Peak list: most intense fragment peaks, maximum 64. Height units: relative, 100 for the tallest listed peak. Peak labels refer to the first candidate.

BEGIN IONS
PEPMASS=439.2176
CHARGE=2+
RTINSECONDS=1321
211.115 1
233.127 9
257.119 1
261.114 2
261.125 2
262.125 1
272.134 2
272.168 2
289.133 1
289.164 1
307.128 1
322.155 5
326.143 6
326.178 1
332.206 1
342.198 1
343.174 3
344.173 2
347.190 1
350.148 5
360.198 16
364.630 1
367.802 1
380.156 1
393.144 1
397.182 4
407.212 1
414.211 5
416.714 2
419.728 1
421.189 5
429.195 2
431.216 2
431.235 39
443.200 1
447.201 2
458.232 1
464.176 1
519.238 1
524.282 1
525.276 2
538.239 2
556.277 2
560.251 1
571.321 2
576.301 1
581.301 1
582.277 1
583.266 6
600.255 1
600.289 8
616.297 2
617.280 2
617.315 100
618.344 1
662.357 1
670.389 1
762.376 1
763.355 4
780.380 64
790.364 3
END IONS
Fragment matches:
289.164 y(2) +NR
360.198 y(3) +A
431.235 y(4) +A
617.315 y(5) +W
780.380 y(6) +Y
261.125 b(2) +PY
447.201 b(3) +W
272.134 y(2)-NH3
343.174 y(3)-NH3
414.211 y(4)-NH3
600.289 y(5)-NH3
763.355 y(6)-NH3
429.195 b(3)-H2O
233.127 a(2)
322.155 int(YW-CO)
350.148 int(YW)
421.189 int(YWA)
Candidates:
1. PYWAANR [99%]
PTMs: none; Formula: C41H56N12O10; Calculated mass: 876.4242 Da; Error: -4.1 ppm; Intensity explained: 79%; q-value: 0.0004; Protein: Pyocin large subunit family protein (CCNA_03826, A0A0H3CE66); Taxon: Caulobacter vibrioides; Measured neutral mass: 876.421 Da

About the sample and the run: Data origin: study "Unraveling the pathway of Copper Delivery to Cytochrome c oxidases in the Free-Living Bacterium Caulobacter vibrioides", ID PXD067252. The sample under study is from Caulobacter vibrioides NA1000. The sample: strain: NA1000; material: whole cells. Proteins were digested with trypsin. For these measurements the instrument was timsTOF Pro.